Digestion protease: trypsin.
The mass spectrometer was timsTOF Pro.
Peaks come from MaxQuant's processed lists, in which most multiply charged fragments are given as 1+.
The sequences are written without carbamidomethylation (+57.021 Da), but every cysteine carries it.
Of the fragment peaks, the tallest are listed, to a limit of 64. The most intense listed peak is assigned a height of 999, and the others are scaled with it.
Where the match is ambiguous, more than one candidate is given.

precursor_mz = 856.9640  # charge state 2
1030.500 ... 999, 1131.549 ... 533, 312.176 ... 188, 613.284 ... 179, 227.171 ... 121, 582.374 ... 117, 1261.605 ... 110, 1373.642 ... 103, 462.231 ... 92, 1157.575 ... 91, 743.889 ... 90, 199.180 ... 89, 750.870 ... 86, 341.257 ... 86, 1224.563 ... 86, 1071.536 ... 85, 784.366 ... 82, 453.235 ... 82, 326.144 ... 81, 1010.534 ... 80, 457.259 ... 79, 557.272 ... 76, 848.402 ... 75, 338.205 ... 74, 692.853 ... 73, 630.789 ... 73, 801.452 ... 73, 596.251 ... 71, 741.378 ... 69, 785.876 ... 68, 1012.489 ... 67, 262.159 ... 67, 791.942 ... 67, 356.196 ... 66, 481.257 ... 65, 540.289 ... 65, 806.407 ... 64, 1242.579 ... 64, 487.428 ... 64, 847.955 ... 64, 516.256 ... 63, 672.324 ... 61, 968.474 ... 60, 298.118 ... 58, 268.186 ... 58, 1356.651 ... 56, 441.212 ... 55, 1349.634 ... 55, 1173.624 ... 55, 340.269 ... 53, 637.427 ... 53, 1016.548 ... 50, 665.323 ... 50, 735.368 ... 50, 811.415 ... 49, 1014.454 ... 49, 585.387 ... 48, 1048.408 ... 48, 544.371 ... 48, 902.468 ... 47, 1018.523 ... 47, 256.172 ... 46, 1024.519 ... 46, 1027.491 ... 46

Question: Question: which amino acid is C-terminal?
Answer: Residue: arginine (R).

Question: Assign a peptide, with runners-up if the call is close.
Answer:
1. LILLETPTYELDHR (99%)

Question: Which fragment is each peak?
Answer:
- a2, 199.180
- b2, 227.171
- y2, 312.176
- internal-LLET, 457.259
- y4, 540.289
- y9-H2O++, 557.272
- b5, 582.374
- y10++, 630.789
- y12-NH3++, 735.368
- y12++, 743.889
- parent-H2O++, 847.955
- y8-H2O, 1012.489
- y8, 1030.500
- y9, 1131.549
- b10, 1173.624
- y10-H2O, 1242.579
- y11-NH3, 1356.651
- y11, 1373.642

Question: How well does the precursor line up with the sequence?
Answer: The mass error is -0.6 ppm, as the calculated m/z is 856.9645.

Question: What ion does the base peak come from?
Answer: Peak at m/z 1030.500, assigned y8: the last 8 residues (PTYELDHR), charge 1+.

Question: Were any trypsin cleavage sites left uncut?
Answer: None present.